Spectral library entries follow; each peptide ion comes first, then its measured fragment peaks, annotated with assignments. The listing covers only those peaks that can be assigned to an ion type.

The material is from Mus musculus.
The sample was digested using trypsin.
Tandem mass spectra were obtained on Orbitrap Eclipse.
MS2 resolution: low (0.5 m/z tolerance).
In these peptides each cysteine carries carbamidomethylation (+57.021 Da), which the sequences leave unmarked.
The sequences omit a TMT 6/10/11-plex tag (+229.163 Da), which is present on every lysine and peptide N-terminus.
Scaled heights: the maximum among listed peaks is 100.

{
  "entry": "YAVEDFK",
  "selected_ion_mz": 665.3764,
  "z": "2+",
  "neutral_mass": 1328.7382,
  "peakList": [
  {"mz": 359.19, "int": 4, "annotation": "y1-NH3"},
  {"mz": 365.26, "int": 40, "annotation": "a1"},
  {"mz": 376.26, "int": 33, "annotation": "y1"},
  {"mz": 377.15, "int": 3, "annotation": "y1 M+1"},
  {"mz": 393.22, "int": 54, "annotation": "b1"},
  {"mz": 436.31, "int": 11, "annotation": "a2"},
  {"mz": 464.22, "int": 72, "annotation": "b2"},
  {"mz": 523.39, "int": 100, "annotation": "y2"},
  {"mz": 524.45, "int": 6, "annotation": "y2 M+1"},
  {"mz": 535.29, "int": 15, "annotation": "a3"},
  {"mz": 563.30, "int": 32, "annotation": "b3"},
  {"mz": 638.38, "int": 25, "annotation": "y3"},
  {"mz": 656.32, "int": 6, "annotation": "parent-H2O(2+)"},
  {"mz": 692.47, "int": 25, "annotation": "b4"},
  {"mz": 767.41, "int": 32, "annotation": "y4"},
  {"mz": 807.33, "int": 81, "annotation": "b5"},
  {"mz": 866.42, "int": 20, "annotation": "y5"},
  {"mz": 919.57, "int": 4, "annotation": "y6-H2O"},
  {"mz": 926.45, "int": 5, "annotation": "a6"},
  {"mz": 937.53, "int": 46, "annotation": "y6"},
  {"mz": 954.49, "int": 11, "annotation": "b6"}
]
}
Conf.: confident, 99%

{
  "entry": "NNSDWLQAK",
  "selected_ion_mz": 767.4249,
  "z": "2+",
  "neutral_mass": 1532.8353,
  "peakList": [
  {"mz": 344.15, "int": 31, "annotation": "b1"},
  {"mz": 376.34, "int": 44, "annotation": "y1"},
  {"mz": 447.31, "int": 35, "annotation": "y2"},
  {"mz": 458.18, "int": 23, "annotation": "b2"},
  {"mz": 528.29, "int": 10, "annotation": "b3-NH3"},
  {"mz": 545.37, "int": 15, "annotation": "b3"},
  {"mz": 557.36, "int": 11, "annotation": "y3-H2O"},
  {"mz": 575.33, "int": 40, "annotation": "y3"},
  {"mz": 643.28, "int": 11, "annotation": "b4-NH3"},
  {"mz": 660.37, "int": 100, "annotation": "b4"},
  {"mz": 661.52, "int": 13, "annotation": "b4 M+1"},
  {"mz": 688.41, "int": 19, "annotation": "y4"},
  {"mz": 758.36, "int": 16, "annotation": "parent-H2O(2+)"},
  {"mz": 846.43, "int": 36, "annotation": "b5"},
  {"mz": 874.60, "int": 32, "annotation": "y5"},
  {"mz": 959.52, "int": 28, "annotation": "b6"},
  {"mz": 1059.64, "int": 15, "annotation": "y7-NH3"},
  {"mz": 1087.59, "int": 31, "annotation": "b7"},
  {"mz": 1158.57, "int": 12, "annotation": "b8"}
]
}
Conf.: confident, 99%

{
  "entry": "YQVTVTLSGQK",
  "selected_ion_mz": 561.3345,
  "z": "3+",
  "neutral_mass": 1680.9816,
  "peakList": [
  {"mz": 361.30, "int": 37, "annotation": "b4(2+)"},
  {"mz": 376.29, "int": 58, "annotation": "y1"},
  {"mz": 377.22, "int": 9, "annotation": "y1 M+1"},
  {"mz": 393.27, "int": 12, "annotation": "b1"},
  {"mz": 452.47, "int": 17, "annotation": "b6-H2O(2+)"},
  {"mz": 461.46, "int": 18, "annotation": "b6(2+)"},
  {"mz": 487.32, "int": 11, "annotation": "y2-NH3"},
  {"mz": 504.38, "int": 26, "annotation": "y2"},
  {"mz": 521.35, "int": 52, "annotation": "b2"},
  {"mz": 522.54, "int": 10, "annotation": "b2 M+1"},
  {"mz": 592.38, "int": 9, "annotation": "a3"},
  {"mz": 620.39, "int": 62, "annotation": "b3"},
  {"mz": 621.57, "int": 16, "annotation": "b3 M+1"},
  {"mz": 630.36, "int": 9, "annotation": "y4-H2O"},
  {"mz": 648.41, "int": 100, "annotation": "y4"},
  {"mz": 649.53, "int": 24, "annotation": "y4 M+1"},
  {"mz": 703.43, "int": 36, "annotation": "b4-H2O"},
  {"mz": 704.52, "int": 11, "annotation": "b4-H2O M+1"},
  {"mz": 721.41, "int": 73, "annotation": "b4"},
  {"mz": 722.55, "int": 21, "annotation": "b4 M+1"},
  {"mz": 761.49, "int": 19, "annotation": "y5"},
  {"mz": 762.65, "int": 5, "annotation": "y5 M+1"},
  {"mz": 820.43, "int": 35, "annotation": "b5"},
  {"mz": 821.49, "int": 12, "annotation": "b5 M+1"},
  {"mz": 862.46, "int": 14, "annotation": "y6"},
  {"mz": 863.44, "int": 6, "annotation": "y6 M+1"},
  {"mz": 903.49, "int": 45, "annotation": "b6-H2O"},
  {"mz": 904.53, "int": 21, "annotation": "b6-H2O M+1"},
  {"mz": 921.57, "int": 36, "annotation": "b6"},
  {"mz": 922.54, "int": 12, "annotation": "b6 M+1"},
  {"mz": 961.55, "int": 2, "annotation": "y7"},
  {"mz": 1016.56, "int": 3, "annotation": "b7-H2O"}
]
}
Conf.: confident, 99%

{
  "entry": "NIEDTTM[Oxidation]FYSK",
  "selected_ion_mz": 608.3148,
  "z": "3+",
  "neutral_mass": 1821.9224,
  "peakList": [
  {"mz": 344.16, "int": 14, "annotation": "b1"},
  {"mz": 376.25, "int": 26, "annotation": "y1"},
  {"mz": 377.25, "int": 6, "annotation": "y1 M+1"},
  {"mz": 429.28, "int": 11, "annotation": "a2"},
  {"mz": 443.46, "int": 16, "annotation": "b6-H2O(2+)"},
  {"mz": 457.27, "int": 28, "annotation": "b2"},
  {"mz": 458.27, "int": 8, "annotation": "b2 M+1"},
  {"mz": 463.28, "int": 100, "annotation": "y2"},
  {"mz": 464.25, "int": 29, "annotation": "y2 M+1"},
  {"mz": 516.88, "int": 8, "annotation": "b7-H2O(2+)"},
  {"mz": 558.36, "int": 6, "annotation": "a3"},
  {"mz": 586.39, "int": 27, "annotation": "b3"},
  {"mz": 626.38, "int": 56, "annotation": "y3"},
  {"mz": 627.45, "int": 25, "annotation": "y3 M+1"},
  {"mz": 701.37, "int": 40, "annotation": "b4"},
  {"mz": 702.44, "int": 15, "annotation": "b4 M+1"},
  {"mz": 773.51, "int": 29, "annotation": "y4"},
  {"mz": 774.47, "int": 18, "annotation": "y4 M+1"},
  {"mz": 784.38, "int": 13, "annotation": "b5-H2O"},
  {"mz": 802.30, "int": 16, "annotation": "b5"},
  {"mz": 803.31, "int": 7, "annotation": "b5 M+1"},
  {"mz": 885.41, "int": 29, "annotation": "b6-H2O"},
  {"mz": 886.42, "int": 18, "annotation": "b6-H2O M+1"},
  {"mz": 903.43, "int": 18, "annotation": "b6"},
  {"mz": 904.47, "int": 8, "annotation": "b6 M+1"},
  {"mz": 1032.49, "int": 3, "annotation": "b7-H2O"},
  {"mz": 1050.45, "int": 10, "annotation": "b7"},
  {"mz": 1051.45, "int": 6, "annotation": "b7 M+1"},
  {"mz": 1197.64, "int": 2, "annotation": "b8"}
]
}
Conf.: confident, 99%

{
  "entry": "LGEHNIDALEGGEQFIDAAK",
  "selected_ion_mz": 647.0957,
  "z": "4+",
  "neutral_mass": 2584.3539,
  "peakList": [
  {"mz": 315.19, "int": 6, "annotation": "a1"},
  {"mz": 333.67, "int": 13, "annotation": "b4(2+)"},
  {"mz": 376.34, "int": 54, "annotation": "y1"},
  {"mz": 377.30, "int": 8, "annotation": "y1 M+1"},
  {"mz": 390.90, "int": 56, "annotation": "b5(2+)"},
  {"mz": 505.00, "int": 100, "annotation": "b7(2+)"},
  {"mz": 518.38, "int": 49, "annotation": "y3"},
  {"mz": 519.44, "int": 14, "annotation": "y3 M+1"},
  {"mz": 529.35, "int": 12, "annotation": "b3"},
  {"mz": 540.17, "int": 63, "annotation": "b8(2+)"},
  {"mz": 596.75, "int": 22, "annotation": "b9(2+)"},
  {"mz": 633.42, "int": 93, "annotation": "y4"},
  {"mz": 634.57, "int": 35, "annotation": "y4 M+1"},
  {"mz": 661.52, "int": 45, "annotation": "b10(2+)"},
  {"mz": 666.37, "int": 11, "annotation": "b4"},
  {"mz": 689.77, "int": 13, "annotation": "b11(2+)"},
  {"mz": 718.25, "int": 20, "annotation": "b12(2+)"},
  {"mz": 746.47, "int": 17, "annotation": "y5"},
  {"mz": 747.43, "int": 8, "annotation": "y5 M+1"},
  {"mz": 780.49, "int": 10, "annotation": "b5"},
  {"mz": 783.08, "int": 34, "annotation": "b13(2+)"},
  {"mz": 846.90, "int": 12, "annotation": "y14(2+) or b14(2+)"},
  {"mz": 893.47, "int": 15, "annotation": "b6 or y6"},
  {"mz": 1008.54, "int": 14, "annotation": "b7"},
  {"mz": 1009.55, "int": 9, "annotation": "b7 M+1"},
  {"mz": 1079.57, "int": 13, "annotation": "b8"},
  {"mz": 1080.56, "int": 7, "annotation": "b8 M+1"},
  {"mz": 1192.64, "int": 11, "annotation": "b9"},
  {"mz": 1193.66, "int": 7, "annotation": "b9 M+1"},
  {"mz": 1321.69, "int": 6, "annotation": "b10"},
  {"mz": 1322.70, "int": 3, "annotation": "b10 M+1"}
]
}
Conf.: confident, 99%